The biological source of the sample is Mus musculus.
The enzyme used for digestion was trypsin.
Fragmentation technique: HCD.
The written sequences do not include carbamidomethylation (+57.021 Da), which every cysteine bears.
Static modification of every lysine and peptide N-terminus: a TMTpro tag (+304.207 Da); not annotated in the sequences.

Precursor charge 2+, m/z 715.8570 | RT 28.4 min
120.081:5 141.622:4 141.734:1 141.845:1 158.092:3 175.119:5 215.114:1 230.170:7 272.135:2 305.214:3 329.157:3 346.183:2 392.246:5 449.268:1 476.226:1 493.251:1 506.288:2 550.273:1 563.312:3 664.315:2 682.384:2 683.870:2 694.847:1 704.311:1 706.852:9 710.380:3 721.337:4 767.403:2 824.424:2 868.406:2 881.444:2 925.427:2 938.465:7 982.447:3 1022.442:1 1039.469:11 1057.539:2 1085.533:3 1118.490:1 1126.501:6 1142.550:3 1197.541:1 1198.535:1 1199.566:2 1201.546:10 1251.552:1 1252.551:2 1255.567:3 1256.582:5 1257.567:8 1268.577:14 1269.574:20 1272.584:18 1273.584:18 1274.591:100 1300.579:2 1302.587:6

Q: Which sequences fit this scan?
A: SGGGFGGGGFGGGR
Est. probability: 99%

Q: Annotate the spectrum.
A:
m/z 175.12: y1 +R
m/z 346.18: y4 +GGG
m/z 493.25: y5 +F
m/z 550.27: y6 +G
m/z 664.32: y8 +GG
m/z 721.34: y9 +G
m/z 868.41: y10 +F
m/z 925.43: y11 +G
m/z 982.45: y12 +G
m/z 1039.47: y13 +G
m/z 392.25: b1 +S
m/z 449.27: b2 +G
m/z 506.29: b3 +G
m/z 563.31: b4 +G
m/z 710.38: b5 +F
m/z 767.40: b6 +G
m/z 824.42: b7 +G
m/z 881.44: b8 +G
m/z 938.47: b9 +G
m/z 1085.53: b10 +F
m/z 1142.55: b11 +G
m/z 1199.57: b12 +G
m/z 158.09: y1-17
m/z 215.11: y2-17
m/z 272.14: y3-17
m/z 329.16: y4-17
m/z 476.23: y5-17
m/z 704.31: y9-17
m/z 1022.44: y13-17
m/z 682.38: a5
m/z 1057.54: a10
m/z 706.85: prec-18^2
m/z 120.08: immonium F
m/z 305.21: tag ion

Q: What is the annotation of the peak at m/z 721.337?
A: It is y9 at m/z 721.337: the last 9 residues (GGGGFGGGR), charge 1+.

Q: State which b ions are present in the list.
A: b1, b2, b3, b4, b5, b6, b7, b8, b9, b10, b11 and b12.

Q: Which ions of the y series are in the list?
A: y1, y4, y5, y6, y8, y9, y10, y11, y12 and y13.

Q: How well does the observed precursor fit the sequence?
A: Theoretical m/z 715.8584; mass error -2.0 ppm.